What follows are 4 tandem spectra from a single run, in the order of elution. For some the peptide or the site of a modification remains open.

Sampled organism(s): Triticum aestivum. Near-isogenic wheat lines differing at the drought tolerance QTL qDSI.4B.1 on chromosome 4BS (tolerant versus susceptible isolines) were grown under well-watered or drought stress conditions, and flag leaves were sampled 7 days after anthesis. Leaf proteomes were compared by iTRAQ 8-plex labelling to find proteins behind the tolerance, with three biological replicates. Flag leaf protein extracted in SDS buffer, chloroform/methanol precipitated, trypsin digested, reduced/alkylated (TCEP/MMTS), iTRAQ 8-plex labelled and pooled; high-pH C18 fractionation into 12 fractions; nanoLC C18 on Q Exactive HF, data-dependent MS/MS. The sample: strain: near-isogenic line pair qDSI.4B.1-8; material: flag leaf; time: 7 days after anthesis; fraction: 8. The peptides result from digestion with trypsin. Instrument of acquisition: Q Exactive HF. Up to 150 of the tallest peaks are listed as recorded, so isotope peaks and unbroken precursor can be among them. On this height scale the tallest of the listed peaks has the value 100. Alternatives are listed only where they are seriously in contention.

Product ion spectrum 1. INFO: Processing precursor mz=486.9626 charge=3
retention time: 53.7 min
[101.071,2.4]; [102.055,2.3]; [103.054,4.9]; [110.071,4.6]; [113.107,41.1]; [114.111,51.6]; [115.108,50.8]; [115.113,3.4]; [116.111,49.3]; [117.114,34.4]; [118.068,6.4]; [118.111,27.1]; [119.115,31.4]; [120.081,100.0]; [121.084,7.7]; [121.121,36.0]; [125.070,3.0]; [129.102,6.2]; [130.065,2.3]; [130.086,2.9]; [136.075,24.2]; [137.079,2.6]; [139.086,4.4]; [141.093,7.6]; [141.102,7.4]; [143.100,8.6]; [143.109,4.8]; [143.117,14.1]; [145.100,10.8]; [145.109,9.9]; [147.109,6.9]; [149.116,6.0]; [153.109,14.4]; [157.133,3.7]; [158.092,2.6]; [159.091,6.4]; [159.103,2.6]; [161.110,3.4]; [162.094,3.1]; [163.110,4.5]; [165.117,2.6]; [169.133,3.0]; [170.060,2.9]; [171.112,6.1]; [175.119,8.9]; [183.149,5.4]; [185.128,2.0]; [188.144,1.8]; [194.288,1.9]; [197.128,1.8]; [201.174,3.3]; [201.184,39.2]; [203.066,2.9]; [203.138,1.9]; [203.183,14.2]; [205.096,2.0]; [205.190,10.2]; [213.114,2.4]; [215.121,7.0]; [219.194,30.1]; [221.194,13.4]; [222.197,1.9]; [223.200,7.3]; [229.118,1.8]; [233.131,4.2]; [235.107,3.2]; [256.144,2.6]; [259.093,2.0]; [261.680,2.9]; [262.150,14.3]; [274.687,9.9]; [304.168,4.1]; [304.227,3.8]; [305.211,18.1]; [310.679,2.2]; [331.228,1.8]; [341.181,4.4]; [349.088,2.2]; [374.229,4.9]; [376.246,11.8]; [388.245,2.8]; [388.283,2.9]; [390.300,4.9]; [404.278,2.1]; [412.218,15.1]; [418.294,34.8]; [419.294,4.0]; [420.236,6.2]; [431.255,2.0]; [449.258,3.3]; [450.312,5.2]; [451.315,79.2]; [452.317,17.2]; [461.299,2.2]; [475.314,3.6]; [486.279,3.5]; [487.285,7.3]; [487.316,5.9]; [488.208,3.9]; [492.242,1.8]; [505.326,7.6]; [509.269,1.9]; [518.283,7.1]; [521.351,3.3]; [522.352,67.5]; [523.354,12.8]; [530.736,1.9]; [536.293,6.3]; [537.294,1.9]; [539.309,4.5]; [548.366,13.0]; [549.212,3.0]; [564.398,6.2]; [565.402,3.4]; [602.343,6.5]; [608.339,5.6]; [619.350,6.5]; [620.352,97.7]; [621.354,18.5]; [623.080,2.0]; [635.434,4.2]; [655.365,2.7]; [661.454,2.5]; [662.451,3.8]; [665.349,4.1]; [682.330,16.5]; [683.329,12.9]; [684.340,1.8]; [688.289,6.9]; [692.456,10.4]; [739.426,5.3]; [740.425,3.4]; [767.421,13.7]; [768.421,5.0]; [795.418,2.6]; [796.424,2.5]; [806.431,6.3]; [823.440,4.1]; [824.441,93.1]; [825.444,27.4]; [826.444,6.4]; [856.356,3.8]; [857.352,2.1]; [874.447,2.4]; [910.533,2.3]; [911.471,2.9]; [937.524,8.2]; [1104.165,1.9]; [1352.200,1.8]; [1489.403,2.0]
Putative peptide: [+304.2054]-ISDFGLAK[+304.2054] - more likely than not, 80%; [+304.2054]-LSDFGLAK[+304.2054] - less likely, 5%; [+304.2054]-ISDFGIAK[+304.2054] - less likely, 5%; [+304.2054]-LSDFGIAK[+304.2054] - less likely, 5%
Fragment assignments (first sequence): reporter 113.107, reporter 114.111, reporter 115.108, reporter 115.113, reporter 116.111, reporter 117.114, reporter 118.111, reporter 119.115, reporter 121.121, int GL-CO 143.117, int LA-CO 157.133, int GL 171.112, int LA 185.128, int SD 203.066, int FG 205.096, y2++ 261.680, cleaved tag 305.211, a1 390.300, b1 418.294, b1 M+1 419.294, y1 451.315, y1 M+1 452.317, b2 505.326, y2 522.352, y2 M+1 523.354, b3-H2O 602.343, b3 620.352, b3 M+1 621.354, y3 635.434, y4 692.456, a4 739.426, a4 M+1 740.425, b4 767.421, b4 M+1 768.421, b5-H2O 806.431, b5 824.441, b5 M+1 825.444, b5 M+2 826.444, b6 937.524

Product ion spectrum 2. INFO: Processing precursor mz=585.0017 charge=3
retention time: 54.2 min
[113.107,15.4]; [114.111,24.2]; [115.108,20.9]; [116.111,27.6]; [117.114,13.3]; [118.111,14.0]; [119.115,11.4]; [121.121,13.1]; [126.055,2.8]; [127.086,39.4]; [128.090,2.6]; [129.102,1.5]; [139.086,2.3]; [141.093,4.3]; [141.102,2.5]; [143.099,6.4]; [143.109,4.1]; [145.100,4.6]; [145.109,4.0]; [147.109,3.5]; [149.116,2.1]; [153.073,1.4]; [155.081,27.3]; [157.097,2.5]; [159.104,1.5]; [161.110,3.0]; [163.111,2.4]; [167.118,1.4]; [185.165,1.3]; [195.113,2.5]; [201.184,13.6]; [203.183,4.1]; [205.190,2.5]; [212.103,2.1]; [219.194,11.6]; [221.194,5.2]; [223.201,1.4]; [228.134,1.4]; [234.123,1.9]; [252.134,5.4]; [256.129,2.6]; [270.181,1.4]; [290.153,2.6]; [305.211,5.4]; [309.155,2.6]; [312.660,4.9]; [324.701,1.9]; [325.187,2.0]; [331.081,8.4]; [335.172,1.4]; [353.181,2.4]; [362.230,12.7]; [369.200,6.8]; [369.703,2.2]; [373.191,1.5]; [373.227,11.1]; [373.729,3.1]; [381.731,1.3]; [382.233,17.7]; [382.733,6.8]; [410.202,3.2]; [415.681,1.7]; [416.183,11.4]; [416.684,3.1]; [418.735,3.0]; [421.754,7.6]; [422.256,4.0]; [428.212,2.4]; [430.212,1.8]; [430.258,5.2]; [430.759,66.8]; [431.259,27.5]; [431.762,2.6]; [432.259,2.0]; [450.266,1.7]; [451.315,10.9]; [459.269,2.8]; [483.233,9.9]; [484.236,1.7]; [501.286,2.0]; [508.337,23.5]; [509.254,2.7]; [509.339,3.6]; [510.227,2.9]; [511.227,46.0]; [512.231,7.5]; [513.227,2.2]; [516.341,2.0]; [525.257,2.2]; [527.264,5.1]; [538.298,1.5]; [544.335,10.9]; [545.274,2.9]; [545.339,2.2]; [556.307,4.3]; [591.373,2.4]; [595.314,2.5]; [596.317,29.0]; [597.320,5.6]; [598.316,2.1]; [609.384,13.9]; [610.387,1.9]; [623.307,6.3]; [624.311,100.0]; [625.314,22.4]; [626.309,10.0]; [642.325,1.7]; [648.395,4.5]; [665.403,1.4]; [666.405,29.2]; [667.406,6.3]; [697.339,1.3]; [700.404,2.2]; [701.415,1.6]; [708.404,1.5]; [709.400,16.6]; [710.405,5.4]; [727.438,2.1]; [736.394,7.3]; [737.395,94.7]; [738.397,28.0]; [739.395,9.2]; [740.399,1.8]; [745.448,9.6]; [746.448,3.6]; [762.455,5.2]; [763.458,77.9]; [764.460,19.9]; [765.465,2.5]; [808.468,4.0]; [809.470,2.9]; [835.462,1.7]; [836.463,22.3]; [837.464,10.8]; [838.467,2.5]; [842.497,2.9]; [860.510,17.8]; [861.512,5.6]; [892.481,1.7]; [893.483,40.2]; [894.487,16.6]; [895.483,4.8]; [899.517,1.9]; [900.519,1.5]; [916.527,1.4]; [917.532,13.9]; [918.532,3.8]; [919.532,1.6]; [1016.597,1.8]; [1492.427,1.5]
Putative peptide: [+304.2054]-GC[+45.9877]LLVGPPGTGK[+304.2054] - almost certain, 99%
Calculated monoisotopic mass: 1751.9888 Da
Precursor mass error: -3.1 ppm
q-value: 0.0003
Fragment assignments: reporter 113.107, reporter 114.111, reporter 115.108, reporter 116.111, reporter 117.114, reporter 118.111, reporter 119.115, reporter 121.121, int GP-CO 127.086, int GP-CO M+1 128.090, int VG-CO 129.102, int GP 155.081, int VG 157.097, int PP-CO 167.118, int PP 195.113, int GPP 252.134, int PGT 256.129, int LVG 270.181, cleaved tag 305.211, int GPPG 309.155, y4-H2O++ 324.701, int PPGT 353.181, b1 362.230, y5-H2O++ 373.227, y5-H2O++ M+1 373.729, y5++ 382.233, y5++ M+1 382.733, int PPGTG 410.202, y6-H2O++ 421.754, y6-H2O++ M+1 422.256, y6++ 430.759, y6++ M+1 431.259, y6++ M+2 431.762, y6++ M+3 432.259, y7-H2O++ 450.266, y1 451.315, y7++ 459.269, a2 483.233, a2 M+1 484.236, y2 508.337, y2 M+1 509.339, b2 511.227, b2 M+1 512.231, y3-H2O 591.373, a3 596.317, a3 M+1 597.320, y3 609.384, y3 M+1 610.387, b3 624.311, b3 M+1 625.314, y4-H2O 648.395, y4 666.405, y4 M+1 667.406, a4 709.400, a4 M+1 710.405, b4 737.395, b4 M+1 738.397, b4 M+2 739.395, b4 M+3 740.399, y5-H2O 745.448, y5-H2O M+1 746.448, y5 763.458, y5 M+1 764.460, y5 M+2 765.465, a5 808.468, a5 M+1 809.470, b5 836.463, b5 M+1 837.464, b5 M+2 838.467, y6-H2O 842.497, y6 860.510, y6 M+1 861.512, b6 893.483, b6 M+1 894.487, b6 M+2 895.483, y7-H2O 899.517, y7-H2O M+1 900.519, y7 917.532, y7 M+1 918.532, y7 M+2 919.532, y8 1016.597

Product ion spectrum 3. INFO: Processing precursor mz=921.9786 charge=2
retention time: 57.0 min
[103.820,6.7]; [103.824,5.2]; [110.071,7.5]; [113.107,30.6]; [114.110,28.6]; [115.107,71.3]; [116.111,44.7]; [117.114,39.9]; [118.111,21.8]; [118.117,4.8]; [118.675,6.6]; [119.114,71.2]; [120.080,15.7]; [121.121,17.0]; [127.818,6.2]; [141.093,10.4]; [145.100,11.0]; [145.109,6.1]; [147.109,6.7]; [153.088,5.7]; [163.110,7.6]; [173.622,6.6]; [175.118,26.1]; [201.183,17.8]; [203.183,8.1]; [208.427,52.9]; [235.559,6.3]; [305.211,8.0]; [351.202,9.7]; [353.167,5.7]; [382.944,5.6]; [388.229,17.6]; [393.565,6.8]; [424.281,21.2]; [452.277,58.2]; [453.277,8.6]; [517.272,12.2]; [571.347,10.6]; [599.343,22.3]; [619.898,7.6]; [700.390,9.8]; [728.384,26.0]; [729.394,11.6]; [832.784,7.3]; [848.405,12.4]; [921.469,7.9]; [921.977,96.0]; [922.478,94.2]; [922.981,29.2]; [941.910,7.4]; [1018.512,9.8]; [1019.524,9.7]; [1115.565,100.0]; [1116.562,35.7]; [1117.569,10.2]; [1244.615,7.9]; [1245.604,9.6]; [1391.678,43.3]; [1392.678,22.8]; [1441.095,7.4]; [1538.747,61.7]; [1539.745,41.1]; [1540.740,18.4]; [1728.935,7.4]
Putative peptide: [+304.2054]-FFEPGLTTEEAAAR - almost certain, 99%
Calculated monoisotopic mass: 1841.9466 Da
Precursor mass error: -2.2 ppm
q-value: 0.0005
Fragment assignments: reporter 113.107, reporter 114.110, reporter 115.107, reporter 116.111, reporter 117.114, reporter 118.111, reporter 118.117, reporter 119.114, reporter 121.121, y1 175.118, cleaved tag 305.211, y4 388.229, a1 424.281, b1 452.277, b1 M+1 453.277, y5 517.272, a2 571.347, b2 599.343, a3 700.390, b3 728.384, b3 M+1 729.394, y8 848.405, p++ 921.977, p++ M+1 922.478, p++ M+2 922.981, y10 1018.512, y10 M+1 1019.524, y11 1115.565, y11 M+1 1116.562, y11 M+2 1117.569, y12 1244.615, y13 1391.678, y13 M+1 1392.678

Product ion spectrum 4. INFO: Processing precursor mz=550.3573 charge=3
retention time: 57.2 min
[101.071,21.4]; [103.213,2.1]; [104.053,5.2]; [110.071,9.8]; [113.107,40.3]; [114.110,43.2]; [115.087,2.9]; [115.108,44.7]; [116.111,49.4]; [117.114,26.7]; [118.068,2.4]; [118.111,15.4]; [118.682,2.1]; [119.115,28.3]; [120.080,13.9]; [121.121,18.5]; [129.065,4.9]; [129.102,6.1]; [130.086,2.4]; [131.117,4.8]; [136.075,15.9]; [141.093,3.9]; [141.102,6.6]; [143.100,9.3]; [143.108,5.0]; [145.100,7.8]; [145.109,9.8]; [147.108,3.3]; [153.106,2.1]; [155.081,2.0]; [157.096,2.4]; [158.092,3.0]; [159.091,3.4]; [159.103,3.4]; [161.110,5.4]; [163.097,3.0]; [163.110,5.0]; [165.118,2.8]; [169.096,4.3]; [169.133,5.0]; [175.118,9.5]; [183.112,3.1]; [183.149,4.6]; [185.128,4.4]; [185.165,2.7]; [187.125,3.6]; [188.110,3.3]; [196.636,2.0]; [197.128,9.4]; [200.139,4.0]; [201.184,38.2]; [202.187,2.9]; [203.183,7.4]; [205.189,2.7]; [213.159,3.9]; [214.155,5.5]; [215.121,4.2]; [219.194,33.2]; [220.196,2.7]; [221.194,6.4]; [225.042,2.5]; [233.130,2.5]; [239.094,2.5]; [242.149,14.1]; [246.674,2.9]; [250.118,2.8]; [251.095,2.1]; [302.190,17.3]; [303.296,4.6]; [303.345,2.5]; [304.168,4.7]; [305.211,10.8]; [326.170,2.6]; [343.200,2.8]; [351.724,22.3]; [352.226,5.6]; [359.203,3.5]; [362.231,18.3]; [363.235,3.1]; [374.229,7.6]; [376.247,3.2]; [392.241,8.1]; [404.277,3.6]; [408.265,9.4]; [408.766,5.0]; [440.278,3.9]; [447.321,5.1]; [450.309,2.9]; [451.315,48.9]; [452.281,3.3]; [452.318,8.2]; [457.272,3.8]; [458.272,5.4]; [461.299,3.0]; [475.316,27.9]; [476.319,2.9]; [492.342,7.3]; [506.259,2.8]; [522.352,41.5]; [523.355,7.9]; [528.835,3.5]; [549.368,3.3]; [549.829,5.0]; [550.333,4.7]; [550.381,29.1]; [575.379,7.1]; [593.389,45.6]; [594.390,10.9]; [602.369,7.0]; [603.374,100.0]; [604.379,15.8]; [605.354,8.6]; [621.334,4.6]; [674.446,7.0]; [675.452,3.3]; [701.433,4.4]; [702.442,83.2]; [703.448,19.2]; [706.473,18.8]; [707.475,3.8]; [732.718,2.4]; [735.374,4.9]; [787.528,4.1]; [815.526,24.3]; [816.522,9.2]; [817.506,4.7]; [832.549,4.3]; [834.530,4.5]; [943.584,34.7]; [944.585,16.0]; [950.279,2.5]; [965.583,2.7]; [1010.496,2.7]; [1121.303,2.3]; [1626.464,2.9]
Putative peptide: [+304.2054]-GLQVLQIAAK[+304.2054] - almost certain, 99%
Calculated monoisotopic mass: 1648.0497 Da
Precursor mass error: +0.2 ppm
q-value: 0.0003
Fragment assignments: Q immonium 101.071, reporter 113.107, reporter 114.110, reporter 115.108, reporter 116.111, reporter 117.114, reporter 118.111, reporter 119.115, reporter 121.121, int IA 185.128, int VL-CO 185.165, int VL 213.159, int LQ-CO 214.155, int LQ 242.149, cleaved tag 305.211, b1 362.231, b1 M+1 363.235, a2 447.321, y1 451.315, y1 M+1 452.318, b2 475.316, b2 M+1 476.319, y2 522.352, y2 M+1 523.355, a3 575.379, y3 593.389, y3 M+1 594.390, b3 603.374, b3 M+1 604.379, a4 674.446, a4 M+1 675.452, b4 702.442, b4 M+1 703.448, y4 706.473, y4 M+1 707.475, a5 787.528, b5 815.526, y5-NH3 817.506, y5 834.530, b6 943.584, b6 M+1 944.585